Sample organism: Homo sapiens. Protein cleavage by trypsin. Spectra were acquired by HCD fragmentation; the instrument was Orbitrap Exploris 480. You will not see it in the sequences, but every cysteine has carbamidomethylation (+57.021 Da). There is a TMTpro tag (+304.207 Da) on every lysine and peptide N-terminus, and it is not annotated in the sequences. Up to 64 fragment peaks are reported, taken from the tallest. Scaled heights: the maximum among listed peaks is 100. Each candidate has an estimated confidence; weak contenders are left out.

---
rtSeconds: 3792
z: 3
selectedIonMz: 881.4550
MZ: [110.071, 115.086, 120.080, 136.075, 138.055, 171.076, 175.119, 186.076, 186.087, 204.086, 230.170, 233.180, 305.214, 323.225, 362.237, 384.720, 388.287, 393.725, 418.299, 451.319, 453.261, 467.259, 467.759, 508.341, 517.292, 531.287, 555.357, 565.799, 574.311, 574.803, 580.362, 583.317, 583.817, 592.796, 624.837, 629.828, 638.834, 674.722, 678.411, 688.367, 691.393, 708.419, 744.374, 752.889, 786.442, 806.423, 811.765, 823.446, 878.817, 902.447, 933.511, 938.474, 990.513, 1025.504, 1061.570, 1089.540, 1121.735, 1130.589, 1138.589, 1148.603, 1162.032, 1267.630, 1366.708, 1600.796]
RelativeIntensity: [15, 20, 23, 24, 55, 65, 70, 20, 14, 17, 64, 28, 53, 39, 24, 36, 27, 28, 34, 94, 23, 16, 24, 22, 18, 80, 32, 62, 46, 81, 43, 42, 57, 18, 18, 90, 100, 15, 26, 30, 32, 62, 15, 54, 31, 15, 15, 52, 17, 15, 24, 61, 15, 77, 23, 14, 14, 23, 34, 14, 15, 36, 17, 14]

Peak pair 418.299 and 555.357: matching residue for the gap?
The observed gap, 137.058, agrees with the residue mass of histidine (H), 137.059.

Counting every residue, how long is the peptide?
18 residues in total.

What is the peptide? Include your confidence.
IHSGSFQSQVELSN[Deamidated]DQEK [confident]

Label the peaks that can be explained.
b9^2 638.834, y1 451.319, b9-H2O^2 629.828, b8^2 574.803, b7^2 531.287, y6 1025.504, y3 708.419, b8-H2O^2 565.799, y5 938.474, b11^2 752.889, tag ion 305.214, y4 823.446, y2 580.362, y8 1267.630, b5-H2O^2 384.720, y7 1138.589, b1 418.299, y3-NH3 691.393, b2 555.357, b5 786.442, b10^2 688.367, b5^2 393.725, b6 933.511, b7 1061.570, imm(F) 120.080, b8-H2O 1130.589, y9 1366.708, b6^2 467.259, b11-NH3^2 744.374, imm(H) 110.071, y4-NH3 806.423, b8 1148.603

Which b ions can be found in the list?
b1, b2, b5, b6, b7, b8, b9, b10 and b11.

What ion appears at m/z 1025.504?
Peak at m/z 1025.504, assigned y6: the last 6 residues (SNDQEK), charge 1+.

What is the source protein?
Apolipoprotein B-100 (APOB, P04114), residues 3639 to 3656.